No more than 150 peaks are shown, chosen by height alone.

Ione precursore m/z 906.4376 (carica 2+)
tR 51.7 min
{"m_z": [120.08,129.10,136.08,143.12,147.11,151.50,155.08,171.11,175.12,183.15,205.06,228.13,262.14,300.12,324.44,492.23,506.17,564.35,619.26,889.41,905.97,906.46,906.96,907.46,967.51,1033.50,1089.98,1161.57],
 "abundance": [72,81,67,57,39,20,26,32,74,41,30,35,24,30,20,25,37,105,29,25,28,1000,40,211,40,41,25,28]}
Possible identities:
- AVGM[Oxidation]LYQVVDDITEDK [probable, 90%]
Mods: oxidation on M4 | Chemical formula: C78H126N18O29S | Explained intensity: 19% | Bond coverage: 7 of 15 | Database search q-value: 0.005 | Measured neutral mass: 1810.861 Da
Marked peaks: y(1)-H2O 129.10; Imm-Y 136.08; a(2) 143.12; y(9) 1033.50; y(1) 147.11; b(3) 228.13; b(2) 171.11; y(10) 1161.57; y(4) 492.23; y(2) 262.14

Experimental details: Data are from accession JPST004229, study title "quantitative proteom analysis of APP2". Species: Arabidopsis thaliana. The sample was digested using trypsin. For these measurements the instrument was Orbitrap Exploris 480 and fragmentation was done by HCD.